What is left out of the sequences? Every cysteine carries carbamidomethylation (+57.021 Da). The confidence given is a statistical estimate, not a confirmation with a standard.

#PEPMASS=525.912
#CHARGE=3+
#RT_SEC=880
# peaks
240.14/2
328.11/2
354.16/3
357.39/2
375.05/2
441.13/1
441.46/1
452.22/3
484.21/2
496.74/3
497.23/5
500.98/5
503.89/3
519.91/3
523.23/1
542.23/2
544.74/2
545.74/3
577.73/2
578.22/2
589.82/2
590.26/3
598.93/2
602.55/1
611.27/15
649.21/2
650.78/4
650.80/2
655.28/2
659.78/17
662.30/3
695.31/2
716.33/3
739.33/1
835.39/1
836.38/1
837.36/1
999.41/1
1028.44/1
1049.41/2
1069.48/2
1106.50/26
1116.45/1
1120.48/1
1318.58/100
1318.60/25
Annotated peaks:
m/z 452.22: y3
m/z 1106.50: y9
m/z 611.27: y10(2+)
m/z 1318.58: y11
m/z 659.78: y11(2+)
m/z 716.33: y12(2+)
m/z 544.74: y9-H2O(2+)
m/z 650.78: y11-H2O(2+)
m/z 240.14: b3-H2O
m/z 519.91: precursor-H2O(3+)
m/z 328.11: internal-PDD
m/z 484.21: internal-PDDR
Top candidate: GSLPDDRPGNDNYR (prob. 90%)
PTMs: none
Share of listed intensity explained: 66%
Backbone bonds with an ion: 5 of 13
Protein match: Urease subunit alpha 1 (ureC1, Q93T81)
Neutral mass: 1574.714 Da

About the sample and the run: The sample was prepared from Brucella abortus. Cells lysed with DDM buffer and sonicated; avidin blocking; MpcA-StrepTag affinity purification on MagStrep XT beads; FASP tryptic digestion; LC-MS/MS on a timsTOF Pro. Recorded for this sample: material: cell lysate; extract: Strep-tag affinity pull-down of MpcA (MagStrep XT beads). Protein digestion was performed with trypsin. Source instrument: timsTOF Pro.